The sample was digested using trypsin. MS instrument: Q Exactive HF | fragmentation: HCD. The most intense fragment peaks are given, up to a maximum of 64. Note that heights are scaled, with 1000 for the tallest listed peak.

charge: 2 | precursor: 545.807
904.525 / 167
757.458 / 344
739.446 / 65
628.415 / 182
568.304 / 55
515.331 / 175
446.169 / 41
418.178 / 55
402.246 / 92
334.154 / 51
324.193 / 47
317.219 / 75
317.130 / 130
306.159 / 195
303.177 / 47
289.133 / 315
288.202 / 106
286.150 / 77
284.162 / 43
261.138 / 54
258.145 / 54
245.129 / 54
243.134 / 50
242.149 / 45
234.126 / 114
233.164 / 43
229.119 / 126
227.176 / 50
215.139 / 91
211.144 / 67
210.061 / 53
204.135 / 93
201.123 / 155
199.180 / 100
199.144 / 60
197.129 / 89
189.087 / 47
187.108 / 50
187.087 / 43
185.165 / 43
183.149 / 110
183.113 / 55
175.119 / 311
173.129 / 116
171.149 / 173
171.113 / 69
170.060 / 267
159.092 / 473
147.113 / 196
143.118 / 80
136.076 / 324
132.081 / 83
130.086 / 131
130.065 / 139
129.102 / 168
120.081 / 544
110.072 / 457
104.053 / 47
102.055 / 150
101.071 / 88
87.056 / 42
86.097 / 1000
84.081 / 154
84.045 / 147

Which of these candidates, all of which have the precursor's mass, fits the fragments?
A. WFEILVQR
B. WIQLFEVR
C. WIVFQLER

The answer is A.

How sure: 0.99
Peak labels: immonium E-H2O (84.05), immonium L/I (86.10), immonium Q (101.07), immonium E (102.06), immonium F (120.08), immonium W (159.09), y1 (175.12), internal IL-CO (199.18), internal EI-CO (215.14), internal IL (227.18), internal EI (243.13), y2-NH3 (286.15), y2 (303.18), a2 (306.16), b2 (334.15), y3 (402.25), y4 (515.33), y5 (628.42), y6-H2O (739.45), y6 (757.46), y7 (904.53)